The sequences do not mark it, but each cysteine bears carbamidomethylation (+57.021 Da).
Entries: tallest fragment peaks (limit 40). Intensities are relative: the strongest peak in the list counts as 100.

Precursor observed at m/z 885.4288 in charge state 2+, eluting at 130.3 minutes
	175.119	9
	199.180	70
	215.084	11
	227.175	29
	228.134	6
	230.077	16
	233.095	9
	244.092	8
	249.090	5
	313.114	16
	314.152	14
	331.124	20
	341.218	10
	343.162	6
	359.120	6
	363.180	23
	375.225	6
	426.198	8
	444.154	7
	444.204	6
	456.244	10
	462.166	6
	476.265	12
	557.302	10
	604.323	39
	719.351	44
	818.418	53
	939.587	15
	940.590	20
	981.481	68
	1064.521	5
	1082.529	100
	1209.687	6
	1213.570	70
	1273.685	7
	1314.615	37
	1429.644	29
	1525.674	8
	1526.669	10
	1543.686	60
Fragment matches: 175.119 y1; 363.180 y3; 476.265 y4; 604.323 y5; 719.351 y6; 818.418 y7; 981.481 y8; 1082.529 y9; 1213.570 y10; 1314.615 y11; 1429.644 y12; 1543.686 y13; 227.175 b2; 341.218 b3; 456.244 b4; 1064.521 y9-H2O; 1525.674 y13-H2O; 1526.669 y13-NH3; 199.180 a2; 215.084 internal TM-H2O; 228.134 internal IN; 230.077 internal ND; 233.095 internal TM; 244.092 internal DQ; 313.114 internal NDT-H2O; 331.124 internal NDT; 343.162 internal IND; 462.166 internal NDTM
Top candidate: LINDTMTYVDQLGMR
Confidence: 0.99
Modified residues: none; Molecular formula: C75H124N20O25S2; Calculated monoisotopic mass: 1768.8488 Da; Intensity explained: 88%; Taxon: Aquifex aeolicus; Observed mass: 1768.843 Da

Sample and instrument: The sample was taken from Aquifex aeolicus. Experimental condition: strain: VF5; material: cells; medium: SME mineral medium with thiosulfate under H2/CO2; time: late exponential phase; extract: total protein extract (5% SDS), S-Trap digestion. The peptides result from digestion with trypsin. Acquisition: HCD on Q Exactive.